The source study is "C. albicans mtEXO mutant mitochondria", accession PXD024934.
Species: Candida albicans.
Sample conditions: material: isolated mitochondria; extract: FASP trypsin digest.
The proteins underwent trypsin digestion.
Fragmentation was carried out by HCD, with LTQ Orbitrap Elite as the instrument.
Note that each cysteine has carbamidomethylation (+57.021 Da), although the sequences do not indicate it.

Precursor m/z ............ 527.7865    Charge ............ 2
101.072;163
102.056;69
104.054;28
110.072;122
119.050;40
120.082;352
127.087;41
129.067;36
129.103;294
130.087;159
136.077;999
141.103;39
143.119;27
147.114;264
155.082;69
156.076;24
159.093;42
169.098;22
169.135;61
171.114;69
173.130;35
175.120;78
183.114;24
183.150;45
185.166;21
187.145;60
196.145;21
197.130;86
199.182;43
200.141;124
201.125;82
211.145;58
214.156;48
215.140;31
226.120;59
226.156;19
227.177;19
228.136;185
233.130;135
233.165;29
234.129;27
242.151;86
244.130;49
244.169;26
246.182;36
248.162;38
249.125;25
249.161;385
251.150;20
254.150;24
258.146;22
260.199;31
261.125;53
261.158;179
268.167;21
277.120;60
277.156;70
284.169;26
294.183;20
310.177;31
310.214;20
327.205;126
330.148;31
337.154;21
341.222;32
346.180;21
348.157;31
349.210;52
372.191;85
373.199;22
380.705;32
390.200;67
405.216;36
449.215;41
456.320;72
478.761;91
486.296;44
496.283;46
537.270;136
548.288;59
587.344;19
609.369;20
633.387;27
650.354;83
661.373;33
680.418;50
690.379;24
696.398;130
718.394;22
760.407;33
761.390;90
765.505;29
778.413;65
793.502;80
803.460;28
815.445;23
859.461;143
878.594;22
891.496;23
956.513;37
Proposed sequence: YLQIFENK
Probability correct: 0.99
Modified residues: none | Monoisotopic mass: 1053.5495 Da | Mass error: +8.5 ppm | Share of listed intensity explained: 52% | Backbone bonds with an ion: 7 of 7 | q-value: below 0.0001 | Source protein: Galactose-1-phosphate uridylyltransferase (GAL7, A0A1D8PCM2) | Organism: Candida albicans | Measured neutral mass: 1053.558 Da
Marked peaks: [(136.077, "imm. Y"), (249.161, "a2"), (120.082, "imm. F"), (129.103, "y1-18"), (147.114, "y1"), (261.158, "y2"), (101.072, "imm. Q"), (130.087, "y1-17"), (537.270, "y4"), (761.390, "y6-17"), (242.151, "int LQ"), (372.191, "y3-18"), (650.354, "y5"), (277.156, "b2"), (102.056, "imm. E"), (390.200, "y3"), (778.413, "y6"), (277.120, "int FE"), (244.130, "y2-17"), (214.156, "int LQ-28"), (405.216, "b3"), (760.407, "y6-18"), (380.705, "y6-18^2"), (249.125, "int FE-28"), (891.496, "y7")]